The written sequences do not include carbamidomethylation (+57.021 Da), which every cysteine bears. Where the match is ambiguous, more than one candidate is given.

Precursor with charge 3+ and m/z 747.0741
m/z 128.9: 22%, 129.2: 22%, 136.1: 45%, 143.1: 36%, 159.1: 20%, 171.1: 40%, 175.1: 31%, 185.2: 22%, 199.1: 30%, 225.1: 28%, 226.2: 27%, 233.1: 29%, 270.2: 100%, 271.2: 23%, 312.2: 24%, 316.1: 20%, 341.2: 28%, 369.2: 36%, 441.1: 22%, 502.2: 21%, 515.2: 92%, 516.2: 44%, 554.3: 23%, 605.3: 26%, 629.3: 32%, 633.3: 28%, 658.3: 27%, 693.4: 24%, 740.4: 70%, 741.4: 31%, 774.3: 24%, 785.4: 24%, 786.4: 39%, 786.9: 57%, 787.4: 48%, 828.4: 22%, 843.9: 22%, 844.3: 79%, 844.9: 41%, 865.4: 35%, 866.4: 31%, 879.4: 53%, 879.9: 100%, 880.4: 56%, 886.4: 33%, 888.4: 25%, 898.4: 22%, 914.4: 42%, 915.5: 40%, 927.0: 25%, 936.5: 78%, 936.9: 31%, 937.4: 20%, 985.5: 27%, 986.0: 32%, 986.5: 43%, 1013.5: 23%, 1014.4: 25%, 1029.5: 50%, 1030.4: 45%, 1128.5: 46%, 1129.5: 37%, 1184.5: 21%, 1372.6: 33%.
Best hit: GLVVIADSLDKVDSSPKPWGR [high, 99%]
Molecular formula: C100H163N27O31 | Precursor error: -0.2 ppm | Explained intensity: 46% | Backbone bonds with an ion: 13 of 20 | Residues the ladder does not order: G1-L2, S8-D10, P16-K17, P18-G20
Peak annotations:
m/z 143.1: a2+
m/z 159.1: imm(W)
m/z 171.1: b2+
m/z 175.1: y1+
m/z 185.2: b4++
m/z 270.2: b3+
m/z 341.2: a4+
m/z 369.2: b4+
m/z 515.2: y4+
m/z 629.3: y11++
m/z 740.4: y6+
m/z 741.4: y6+ isotope
m/z 786.9: y14++
m/z 844.3: y15++
m/z 879.9: y16++
m/z 914.4: y8+
m/z 927.0: y17-H2O++
m/z 936.5: y17++
m/z 986.0: y18++
m/z 1029.5: y9+
m/z 1128.5: y10+
m/z 1129.5: y10+ isotope

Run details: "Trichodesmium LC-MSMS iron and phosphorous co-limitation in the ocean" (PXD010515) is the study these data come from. Material from Trichodesmium erythraeum IMS101 was analysed. Recorded for this sample: strain: IMS101. The digestion used trypsin. Recorded on Orbitrap Fusion. MS2 resolution: low (0.5 m/z tolerance).